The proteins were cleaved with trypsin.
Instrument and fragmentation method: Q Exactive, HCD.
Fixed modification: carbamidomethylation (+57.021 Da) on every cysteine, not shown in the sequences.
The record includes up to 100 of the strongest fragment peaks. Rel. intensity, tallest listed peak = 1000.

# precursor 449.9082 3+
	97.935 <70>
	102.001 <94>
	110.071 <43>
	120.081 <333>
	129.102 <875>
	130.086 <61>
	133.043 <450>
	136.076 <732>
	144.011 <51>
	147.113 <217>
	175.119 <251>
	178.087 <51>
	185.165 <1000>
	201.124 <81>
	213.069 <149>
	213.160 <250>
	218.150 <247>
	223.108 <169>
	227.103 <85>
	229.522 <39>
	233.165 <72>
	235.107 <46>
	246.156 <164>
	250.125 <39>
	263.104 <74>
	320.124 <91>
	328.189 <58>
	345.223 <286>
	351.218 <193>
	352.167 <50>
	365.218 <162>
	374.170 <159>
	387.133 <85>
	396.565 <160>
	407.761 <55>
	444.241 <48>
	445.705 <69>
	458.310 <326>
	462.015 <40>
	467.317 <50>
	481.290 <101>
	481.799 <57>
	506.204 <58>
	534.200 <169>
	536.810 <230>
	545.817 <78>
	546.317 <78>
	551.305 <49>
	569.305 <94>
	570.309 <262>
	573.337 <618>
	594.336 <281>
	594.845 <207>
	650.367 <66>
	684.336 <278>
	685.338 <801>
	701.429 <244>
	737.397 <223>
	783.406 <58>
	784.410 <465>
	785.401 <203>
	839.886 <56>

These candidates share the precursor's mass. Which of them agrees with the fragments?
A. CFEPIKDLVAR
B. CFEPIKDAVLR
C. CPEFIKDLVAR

C
Ion matches (b and y): 11 for A, 9 for B and 14 for C.

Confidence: 0.99
Peak assignments:
- y1, 175.12
- y2, 246.16
- y3, 345.22
- y4, 458.31
- y5, 573.34
- y6, 701.43
- y6++, 351.22
- y7++, 407.76
- y8++, 481.29
- y9++, 545.82
- y10++, 594.34
- y10+++, 396.57
- b3, 387.13
- b4, 534.20
- b7++, 445.71
- y9-H2O++, 536.81
- a1, 133.04
- a4, 506.20
- internal-PEF, 374.17
- imm F, 120.08
- y9++ M+1, 546.32
Looks chimeric with: LVDFGFAK (2+), giving y1 147.11, b2 213.16, y2 218.15, b3 328.19, y3 365.22, y5 569.31, y6 684.34, y7 783.41